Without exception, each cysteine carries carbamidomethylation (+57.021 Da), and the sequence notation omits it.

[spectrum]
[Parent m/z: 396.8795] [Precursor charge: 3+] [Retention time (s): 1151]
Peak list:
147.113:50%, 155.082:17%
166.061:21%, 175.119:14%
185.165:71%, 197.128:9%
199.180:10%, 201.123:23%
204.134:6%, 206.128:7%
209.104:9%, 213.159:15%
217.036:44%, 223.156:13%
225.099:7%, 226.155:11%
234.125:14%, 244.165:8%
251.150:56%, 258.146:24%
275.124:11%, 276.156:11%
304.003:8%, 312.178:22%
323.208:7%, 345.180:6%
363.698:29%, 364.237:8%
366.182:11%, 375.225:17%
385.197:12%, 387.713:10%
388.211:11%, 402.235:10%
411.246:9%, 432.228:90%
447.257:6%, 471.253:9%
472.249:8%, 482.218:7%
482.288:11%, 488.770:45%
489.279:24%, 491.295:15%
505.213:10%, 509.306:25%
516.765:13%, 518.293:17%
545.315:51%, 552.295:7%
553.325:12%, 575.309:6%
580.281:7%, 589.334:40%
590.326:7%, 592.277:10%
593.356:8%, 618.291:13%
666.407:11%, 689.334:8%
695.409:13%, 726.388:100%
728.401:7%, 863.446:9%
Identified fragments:
m/z 175.119: y1+ +R
m/z 312.178: y2+ +H
m/z 411.246: y3+ +V
m/z 206.128: y3++
m/z 482.288: y4+ +A
m/z 553.325: y5+ +A
m/z 666.407: y6+ +L
m/z 402.235: y7++ +H
m/z 505.213: b5-H2O+
m/z 689.334: b7-H2O+
Proposed sequence: EANAHLAAVHR - fairly confident
PTMs: none | Formula: C50H81N19O15 | Precursor mass error: +0.6 ppm | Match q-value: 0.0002 | From protein: Vimentin-type intermediate filament-associated coiled-coil protein (VMAC, A7YWC8) | Location: 11-21 | Order not shown by the fragments: E1-A4
Apparently also in the isolation window: VLLHHAANSVK, 3+, precursor 396.90. Ions: y1+ 147.113, b2+ 213.159, y4+ 447.257, y5+ 518.293, y6+ 589.334, y7+ 726.388, y8+ 863.446

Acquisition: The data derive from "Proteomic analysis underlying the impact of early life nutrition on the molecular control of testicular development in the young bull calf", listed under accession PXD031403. The material is from Bos taurus. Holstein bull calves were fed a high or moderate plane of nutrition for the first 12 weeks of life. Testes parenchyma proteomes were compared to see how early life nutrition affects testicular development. Experimental condition: material: testes parenchyma. Peptides were generated by digestion with trypsin. Run on Q Exactive, fragmented with HCD.